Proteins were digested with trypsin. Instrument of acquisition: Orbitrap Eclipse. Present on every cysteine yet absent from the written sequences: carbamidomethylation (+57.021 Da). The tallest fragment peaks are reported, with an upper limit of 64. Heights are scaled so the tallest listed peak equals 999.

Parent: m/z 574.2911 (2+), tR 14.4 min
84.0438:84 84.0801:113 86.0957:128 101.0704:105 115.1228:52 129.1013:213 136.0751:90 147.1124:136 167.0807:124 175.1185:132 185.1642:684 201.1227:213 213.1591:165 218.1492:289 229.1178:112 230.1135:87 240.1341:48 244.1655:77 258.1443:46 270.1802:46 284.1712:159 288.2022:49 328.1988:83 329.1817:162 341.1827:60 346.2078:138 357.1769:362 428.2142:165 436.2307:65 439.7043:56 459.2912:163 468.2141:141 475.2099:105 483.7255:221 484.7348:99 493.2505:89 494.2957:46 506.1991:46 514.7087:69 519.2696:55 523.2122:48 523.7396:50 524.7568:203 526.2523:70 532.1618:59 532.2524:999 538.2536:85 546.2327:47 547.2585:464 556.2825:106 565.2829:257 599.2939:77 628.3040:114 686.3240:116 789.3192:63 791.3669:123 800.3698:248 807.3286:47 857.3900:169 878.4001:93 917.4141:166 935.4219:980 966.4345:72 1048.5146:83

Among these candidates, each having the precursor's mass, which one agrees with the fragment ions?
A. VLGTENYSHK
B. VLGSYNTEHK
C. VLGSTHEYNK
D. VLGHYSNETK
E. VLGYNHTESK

Candidate B: VLGSYNTEHK.

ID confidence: 99%
Annotation: 84.04 -> imm. E-18, 84.08 -> imm. K-17, 86.10 -> imm. L/I, 129.10 -> y(1)-18, 136.08 -> imm. Y, 147.11 -> y(1), 185.16 -> a(2), 213.16 -> b(2), 240.13 -> int LGS-18, 258.14 -> int LGS, 270.18 -> b(3), 284.17 -> y(2), 439.70 -> y(7)^2, 468.21 -> y(8)^2, 524.76 -> y(9)^2, 565.28 -> precursor-18^2, 628.30 -> y(5), 791.37 -> y(6), 878.40 -> y(7), 917.41 -> y(8)-18, 935.42 -> y(8), 1048.51 -> y(9)